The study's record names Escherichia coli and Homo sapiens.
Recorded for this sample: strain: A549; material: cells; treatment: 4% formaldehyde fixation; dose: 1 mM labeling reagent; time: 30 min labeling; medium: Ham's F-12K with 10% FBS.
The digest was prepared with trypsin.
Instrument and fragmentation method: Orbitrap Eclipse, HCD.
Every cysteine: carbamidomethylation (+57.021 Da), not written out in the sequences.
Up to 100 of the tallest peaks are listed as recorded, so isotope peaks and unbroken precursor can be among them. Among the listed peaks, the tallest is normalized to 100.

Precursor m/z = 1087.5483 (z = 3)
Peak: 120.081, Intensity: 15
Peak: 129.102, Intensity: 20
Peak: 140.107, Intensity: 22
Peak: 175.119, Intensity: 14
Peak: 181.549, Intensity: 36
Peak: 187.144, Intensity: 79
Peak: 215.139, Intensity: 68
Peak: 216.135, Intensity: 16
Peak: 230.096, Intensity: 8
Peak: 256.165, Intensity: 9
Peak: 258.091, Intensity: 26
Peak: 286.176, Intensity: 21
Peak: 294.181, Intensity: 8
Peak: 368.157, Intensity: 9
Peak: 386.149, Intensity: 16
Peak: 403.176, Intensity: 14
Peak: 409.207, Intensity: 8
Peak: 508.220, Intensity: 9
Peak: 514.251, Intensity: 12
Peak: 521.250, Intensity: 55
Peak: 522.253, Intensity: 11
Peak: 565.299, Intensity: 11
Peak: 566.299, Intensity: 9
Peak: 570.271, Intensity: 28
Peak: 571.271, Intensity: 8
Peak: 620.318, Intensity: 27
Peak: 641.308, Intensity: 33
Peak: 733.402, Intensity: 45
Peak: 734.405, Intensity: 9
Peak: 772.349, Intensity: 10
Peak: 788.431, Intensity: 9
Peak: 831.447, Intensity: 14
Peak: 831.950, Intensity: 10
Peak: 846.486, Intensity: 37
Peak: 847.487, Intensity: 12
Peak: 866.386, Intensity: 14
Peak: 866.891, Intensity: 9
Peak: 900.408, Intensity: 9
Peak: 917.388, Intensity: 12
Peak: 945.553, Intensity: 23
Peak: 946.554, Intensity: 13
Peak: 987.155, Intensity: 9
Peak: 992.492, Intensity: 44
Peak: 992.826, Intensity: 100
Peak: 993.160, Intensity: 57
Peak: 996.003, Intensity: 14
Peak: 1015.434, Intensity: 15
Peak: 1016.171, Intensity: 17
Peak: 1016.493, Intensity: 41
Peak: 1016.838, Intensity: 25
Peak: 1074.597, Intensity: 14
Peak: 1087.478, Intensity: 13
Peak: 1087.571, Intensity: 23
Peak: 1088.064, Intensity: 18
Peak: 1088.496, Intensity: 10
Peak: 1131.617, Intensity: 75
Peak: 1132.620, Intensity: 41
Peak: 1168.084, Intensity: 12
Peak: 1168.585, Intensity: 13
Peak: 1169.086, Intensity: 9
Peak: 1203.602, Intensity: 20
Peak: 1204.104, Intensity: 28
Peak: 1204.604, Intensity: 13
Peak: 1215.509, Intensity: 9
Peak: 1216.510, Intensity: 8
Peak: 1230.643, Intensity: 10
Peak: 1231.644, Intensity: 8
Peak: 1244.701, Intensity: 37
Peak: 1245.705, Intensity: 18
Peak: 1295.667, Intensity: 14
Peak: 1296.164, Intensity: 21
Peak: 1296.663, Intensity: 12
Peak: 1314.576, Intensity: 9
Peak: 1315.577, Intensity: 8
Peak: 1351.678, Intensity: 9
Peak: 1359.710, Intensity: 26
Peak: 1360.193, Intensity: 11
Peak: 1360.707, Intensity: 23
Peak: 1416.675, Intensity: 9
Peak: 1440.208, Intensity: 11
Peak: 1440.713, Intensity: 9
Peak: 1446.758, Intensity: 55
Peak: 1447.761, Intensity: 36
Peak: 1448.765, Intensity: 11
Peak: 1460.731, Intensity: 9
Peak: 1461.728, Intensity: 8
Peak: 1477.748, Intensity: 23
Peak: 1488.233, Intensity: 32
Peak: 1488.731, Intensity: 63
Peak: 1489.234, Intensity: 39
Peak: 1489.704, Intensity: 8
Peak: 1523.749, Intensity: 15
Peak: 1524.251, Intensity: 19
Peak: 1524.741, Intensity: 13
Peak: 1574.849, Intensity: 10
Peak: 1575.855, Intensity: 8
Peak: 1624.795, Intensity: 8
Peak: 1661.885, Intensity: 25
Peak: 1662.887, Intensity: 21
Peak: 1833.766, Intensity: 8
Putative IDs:
1) TIAPCQK[+56.0262]AMQDAEVSKSDIGEVILVGGMTR: probable, 90%
Modified residues: propionylation on K7 | Elemental formula: C137H234N38O47S3 | Calculated monoisotopic mass: 3259.6251 Da | Intensity explained: 71% | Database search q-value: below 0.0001 | Order taken from the database: T1-I2, P4-Q6, M9-V14, S17-D18, G26-T29
Peak identities: y1 (175.12); y5 (521.25); y6 (620.32); y7 (733.40); y8 (846.49); y9 (945.55); y10 (1074.60); y11 (1131.62); y12 (1244.70); y14 (1446.76); y15 (1574.85); y16 (1661.89); y16^2+ (831.45); y22^2+ (1168.08); y23^2+ (1203.60); y24^2+ (1295.67); y27^2+ (1488.23); y27^3+ (992.49); y28^2+ (1523.75); y28^3+ (1016.17); b2 (215.14); b3 (286.18); a2 (187.14); internal SK (216.14); internal PC-CO (230.10); internal K[+56.0262]A (256.17); internal PC (258.09); internal PCQ (386.15); internal PCQK[+56.0262] (570.27); internal PCQK[+56.0262]A (641.31); internal PCQK[+56.0262]AM (772.35); y5 iso1 (522.25); internal PCQK[+56.0262] iso1 (571.27); y7 iso1 (734.41); y16^2+ iso1 (831.95); y8 iso1 (847.49); y9 iso1 (946.55); y27^3+ iso1 (992.83); y27^3+ iso2 (993.16); y11 iso1 (1132.62); y22^2+ iso1 (1168.59); y22^2+ iso2 (1169.09); y23^2+ iso1 (1204.10); y23^2+ iso2 (1204.60); y12 iso1 (1245.71); y24^2+ iso1 (1296.16); y24^2+ iso2 (1296.66); y14 iso1 (1447.76); y14 iso2 (1448.77); y27^2+ iso1 (1488.73); y27^2+ iso2 (1489.23); y28^2+ iso1 (1524.25); y28^2+ iso2 (1524.74); y15 iso1 (1575.86); y16 iso1 (1662.89)